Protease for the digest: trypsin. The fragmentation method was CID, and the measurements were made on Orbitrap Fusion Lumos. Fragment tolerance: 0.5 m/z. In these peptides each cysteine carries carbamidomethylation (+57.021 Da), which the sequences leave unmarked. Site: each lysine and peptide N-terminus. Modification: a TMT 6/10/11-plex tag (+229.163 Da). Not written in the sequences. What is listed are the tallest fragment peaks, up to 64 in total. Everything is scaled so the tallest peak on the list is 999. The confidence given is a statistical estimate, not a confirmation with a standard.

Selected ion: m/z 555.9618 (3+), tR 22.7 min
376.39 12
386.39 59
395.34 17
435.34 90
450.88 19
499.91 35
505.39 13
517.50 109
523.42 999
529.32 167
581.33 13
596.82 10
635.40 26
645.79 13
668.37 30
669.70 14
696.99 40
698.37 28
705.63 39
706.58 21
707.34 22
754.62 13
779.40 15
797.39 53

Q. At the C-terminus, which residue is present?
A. Lysine (K)

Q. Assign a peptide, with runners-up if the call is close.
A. S(ph)KDEYEK [confident]

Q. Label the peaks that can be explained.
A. 523.42 -> precursor-H3PO4+++, 435.34 -> b3++, 386.39 -> b3-H3PO4++, 797.39 -> y4+, 499.91 -> b4++, 668.37 -> y3+, 635.40 -> y6++

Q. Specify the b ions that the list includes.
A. b3 and b4.